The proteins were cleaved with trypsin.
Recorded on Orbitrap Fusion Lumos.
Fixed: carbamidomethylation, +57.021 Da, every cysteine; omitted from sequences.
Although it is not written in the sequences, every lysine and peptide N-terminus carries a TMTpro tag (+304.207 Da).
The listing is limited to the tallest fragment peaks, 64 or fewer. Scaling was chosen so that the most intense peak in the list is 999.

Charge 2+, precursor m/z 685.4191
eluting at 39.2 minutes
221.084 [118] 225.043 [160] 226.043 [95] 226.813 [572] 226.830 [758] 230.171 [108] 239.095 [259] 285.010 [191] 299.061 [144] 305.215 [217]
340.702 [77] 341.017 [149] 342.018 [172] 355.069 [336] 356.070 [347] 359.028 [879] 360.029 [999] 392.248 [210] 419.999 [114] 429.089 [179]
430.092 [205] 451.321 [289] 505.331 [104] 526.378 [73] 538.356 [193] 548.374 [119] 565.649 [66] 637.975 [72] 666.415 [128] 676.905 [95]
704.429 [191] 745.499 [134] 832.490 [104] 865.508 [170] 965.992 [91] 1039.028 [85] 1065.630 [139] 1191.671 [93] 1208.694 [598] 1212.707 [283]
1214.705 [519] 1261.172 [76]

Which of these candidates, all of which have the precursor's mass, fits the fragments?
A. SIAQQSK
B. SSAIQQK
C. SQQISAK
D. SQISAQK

Option A. Matched b and y ion counts: 8 for A, 2 for B, 2 for C and 2 for D.

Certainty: 0.98
Labelled peaks:
451.321,y1
538.356,y2
666.415,y3
865.508,y5
392.248,b1
505.331,b2
704.429,b4
832.490,b5
548.374,a3
676.905,precursor-17^2
305.215,whole tag